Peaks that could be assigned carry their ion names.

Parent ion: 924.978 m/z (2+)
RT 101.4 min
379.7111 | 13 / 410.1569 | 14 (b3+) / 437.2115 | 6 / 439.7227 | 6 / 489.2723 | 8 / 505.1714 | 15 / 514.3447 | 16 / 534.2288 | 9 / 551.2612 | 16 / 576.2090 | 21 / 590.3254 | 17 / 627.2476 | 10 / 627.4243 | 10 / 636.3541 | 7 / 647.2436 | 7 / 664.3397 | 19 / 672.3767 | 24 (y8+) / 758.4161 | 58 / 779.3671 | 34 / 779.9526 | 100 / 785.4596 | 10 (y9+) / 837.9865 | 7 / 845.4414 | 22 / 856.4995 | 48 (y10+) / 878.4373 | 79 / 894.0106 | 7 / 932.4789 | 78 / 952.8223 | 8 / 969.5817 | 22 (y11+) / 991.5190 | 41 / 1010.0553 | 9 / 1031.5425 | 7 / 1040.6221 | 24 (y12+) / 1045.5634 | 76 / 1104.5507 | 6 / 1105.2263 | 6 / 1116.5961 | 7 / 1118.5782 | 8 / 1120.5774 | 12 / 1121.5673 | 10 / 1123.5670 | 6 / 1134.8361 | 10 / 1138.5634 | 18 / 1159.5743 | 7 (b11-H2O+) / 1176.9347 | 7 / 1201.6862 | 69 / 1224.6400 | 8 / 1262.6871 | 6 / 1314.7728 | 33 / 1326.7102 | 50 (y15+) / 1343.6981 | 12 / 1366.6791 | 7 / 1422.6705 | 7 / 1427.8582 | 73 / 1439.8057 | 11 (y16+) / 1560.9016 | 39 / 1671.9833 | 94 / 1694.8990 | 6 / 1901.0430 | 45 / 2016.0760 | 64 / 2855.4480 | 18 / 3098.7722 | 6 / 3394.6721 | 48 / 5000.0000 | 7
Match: MFMIGNDAIALGALAGGAR - probable
Formula: C80H133N23O23S2 | Calculated mass: 1847.9386 Da | Bond coverage: 7 of 18 | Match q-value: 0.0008

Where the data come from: Source organism: Priestia megaterium NBRC 15308 = ATCC 14581. Protein digestion was performed with trypsin. Mass spectrometer: Q Exactive.